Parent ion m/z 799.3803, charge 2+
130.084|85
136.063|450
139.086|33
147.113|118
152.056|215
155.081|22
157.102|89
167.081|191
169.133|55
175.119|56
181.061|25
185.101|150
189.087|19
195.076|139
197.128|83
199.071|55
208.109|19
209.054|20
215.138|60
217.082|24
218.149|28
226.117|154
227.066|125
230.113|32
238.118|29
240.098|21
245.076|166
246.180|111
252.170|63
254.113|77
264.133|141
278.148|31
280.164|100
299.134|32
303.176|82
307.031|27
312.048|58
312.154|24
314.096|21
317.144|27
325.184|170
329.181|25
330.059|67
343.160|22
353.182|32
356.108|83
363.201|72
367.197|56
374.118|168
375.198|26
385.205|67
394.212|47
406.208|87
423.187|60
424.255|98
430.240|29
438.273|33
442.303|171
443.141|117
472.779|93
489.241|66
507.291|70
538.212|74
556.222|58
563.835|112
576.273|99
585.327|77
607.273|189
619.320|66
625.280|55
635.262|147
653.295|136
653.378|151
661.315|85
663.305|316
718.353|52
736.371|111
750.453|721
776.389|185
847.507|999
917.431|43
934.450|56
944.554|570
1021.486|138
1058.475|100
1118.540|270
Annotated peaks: {"147.11": "y(1) +K", "246.18": "y(2) +V", "442.30": "y(4) +PV", "750.45": "y(7) +PPN", "847.51": "y(8) +P", "424.26": "y(8)²⁺", "944.55": "y(9) +P", "472.78": "y(9)²⁺", "245.08": "b(2) +ED", "374.12": "b(3) +E", "507.29": "y(10)-H3PO4²⁺", "563.84": "y(11)-H3PO4²⁺", "227.07": "b(2)-H2O", "356.11": "b(3)-H2O", "556.22": "b(5)-H3PO4", "1058.48": "b(10)-H3PO4", "217.08": "a(2)", "406.21": "internal-PPPN"}
Leading candidate: EDEIS[+79.9663]PPPPNPVVK (confidence 99%)
Modifications: phosphorylation on S5; Precursor error: +1.5 ppm; Intensity explained: 40%; Bonds covered: 8 of 13; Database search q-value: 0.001; Protein: cAMP-dependent protein kinase type I-alpha regulatory subunit (PRKAR1A, P10644); Position in protein: 79-92; Observed mass: 1596.746 Da; Residues whose order the peaks leave open: E1-D2, I4-S5, P8-N10, P11-V12

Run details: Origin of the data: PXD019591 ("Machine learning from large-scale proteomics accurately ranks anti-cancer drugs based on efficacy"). The analysed material came from Homo sapiens. Sample conditions: material: cancer cell line. Proteins were proteolysed with trypsin. The peptides were measured on Q Exactive Plus.